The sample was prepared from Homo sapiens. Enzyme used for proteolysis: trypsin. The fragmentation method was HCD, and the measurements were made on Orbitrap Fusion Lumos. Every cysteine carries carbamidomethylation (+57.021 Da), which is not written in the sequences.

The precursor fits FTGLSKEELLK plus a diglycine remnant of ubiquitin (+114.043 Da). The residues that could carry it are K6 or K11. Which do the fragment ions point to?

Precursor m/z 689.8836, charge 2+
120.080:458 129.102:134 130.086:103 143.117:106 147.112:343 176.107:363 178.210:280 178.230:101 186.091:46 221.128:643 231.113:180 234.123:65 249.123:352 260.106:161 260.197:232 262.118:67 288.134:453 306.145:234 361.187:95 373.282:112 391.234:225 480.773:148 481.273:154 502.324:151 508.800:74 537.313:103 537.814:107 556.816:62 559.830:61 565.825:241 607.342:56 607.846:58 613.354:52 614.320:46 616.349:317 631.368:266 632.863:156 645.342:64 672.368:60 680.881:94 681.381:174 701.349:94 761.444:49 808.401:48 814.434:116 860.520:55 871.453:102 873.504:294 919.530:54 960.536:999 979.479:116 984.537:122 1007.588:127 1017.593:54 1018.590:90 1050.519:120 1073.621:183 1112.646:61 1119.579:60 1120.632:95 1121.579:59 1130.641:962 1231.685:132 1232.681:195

Ion evidence (y1+ at 147.112, y2+ at 260.197 and y5+ at 631.368) fits K6, not K11. The modification is assigned to K6: FTGLSK(+114.04)EELLK.

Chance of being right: 99%
Fragment annotation: {"immonium F": 120.080, "y1-H2O+": 129.102, "y1-NH3+": 130.086, "y1+": 147.112, "a2+": 221.128, "b2-H2O+": 231.113, "b2+": 249.123, "y2+": 260.197, "b3-H2O+": 288.134, "b3+": 306.145, "y3+": 373.282, "y7++": 480.773, "y7++ isotope": 481.273, "y4+": 502.324, "y8++": 537.313, "y8++ isotope": 537.814, "y9-H2O++": 556.816, "y9++": 565.825, "y10-H2O++": 607.342, "y10-H2O++ isotope": 607.846, "y5-H2O+": 613.354, "y10++": 616.349, "y5+": 631.368, "precursor-H2O++": 680.881, "y6+": 873.504, "y7+": 960.536, "y8+": 1073.621, "y9+": 1130.641, "y10+": 1231.685, "y10+ isotope": 1232.681}